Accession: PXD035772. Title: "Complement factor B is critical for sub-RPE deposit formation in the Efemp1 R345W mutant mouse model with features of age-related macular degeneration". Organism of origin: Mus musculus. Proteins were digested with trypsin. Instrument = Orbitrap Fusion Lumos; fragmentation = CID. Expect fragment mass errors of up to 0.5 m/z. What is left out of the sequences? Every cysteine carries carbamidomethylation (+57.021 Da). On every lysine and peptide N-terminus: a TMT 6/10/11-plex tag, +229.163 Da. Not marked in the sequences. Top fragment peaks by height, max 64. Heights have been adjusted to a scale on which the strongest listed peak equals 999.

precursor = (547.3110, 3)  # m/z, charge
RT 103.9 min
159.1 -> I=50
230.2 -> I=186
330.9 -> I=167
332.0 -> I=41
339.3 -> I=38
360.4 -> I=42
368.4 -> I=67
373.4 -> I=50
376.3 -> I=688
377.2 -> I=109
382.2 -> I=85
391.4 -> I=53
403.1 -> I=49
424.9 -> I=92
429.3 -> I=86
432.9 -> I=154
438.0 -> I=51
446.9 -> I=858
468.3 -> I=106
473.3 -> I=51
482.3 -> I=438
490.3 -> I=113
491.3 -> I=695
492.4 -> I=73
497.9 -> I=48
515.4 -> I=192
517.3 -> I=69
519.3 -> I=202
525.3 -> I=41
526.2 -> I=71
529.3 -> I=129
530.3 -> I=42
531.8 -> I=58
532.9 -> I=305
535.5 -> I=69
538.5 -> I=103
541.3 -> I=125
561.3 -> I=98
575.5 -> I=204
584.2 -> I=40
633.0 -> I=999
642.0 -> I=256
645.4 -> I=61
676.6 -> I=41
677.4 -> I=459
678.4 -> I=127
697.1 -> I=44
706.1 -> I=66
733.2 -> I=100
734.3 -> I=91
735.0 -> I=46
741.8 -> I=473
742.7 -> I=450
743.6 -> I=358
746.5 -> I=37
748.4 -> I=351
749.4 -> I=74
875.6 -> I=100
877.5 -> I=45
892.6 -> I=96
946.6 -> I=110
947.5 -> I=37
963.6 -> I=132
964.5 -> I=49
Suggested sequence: RLYTEAWDK
Conf.: 0.99
Alternative assignments: -
Modifications: only the fixed ones
Formula: C70[13C]8H120N16[15N]2O20
Error: -1.4 ppm
Protein: Nebulin (Neb, A0A571BF58)
Protein's organism: Mus musculus
Measured neutral mass: 1638.911 Da
Fragment matches: 376.3 [y(1)], 491.3 [y(2)], 677.4 [y(3)], 339.3 [y(3)^2], 748.4 [y(4)], 877.5 [y(5)], 382.2 [b(4)^2], 892.6 [b(5)], 446.9 [b(5)^2], 963.6 [b(6)], 482.3 [b(6)^2], 575.5 [b(7)^2], 633.0 [b(8)^2], 645.4 [b(3)-17], 746.5 [b(4)-17], 946.6 [b(6)-17], 541.3 [precursor-18^3], 159.1 [immonium W], 377.2 [y(1) 13C], 492.4 [y(2) 13C], 678.4 [y(3) 13C], 749.4 [y(4) 13C], 947.5 [b(6)-17 13C], 964.5 [b(6) 13C]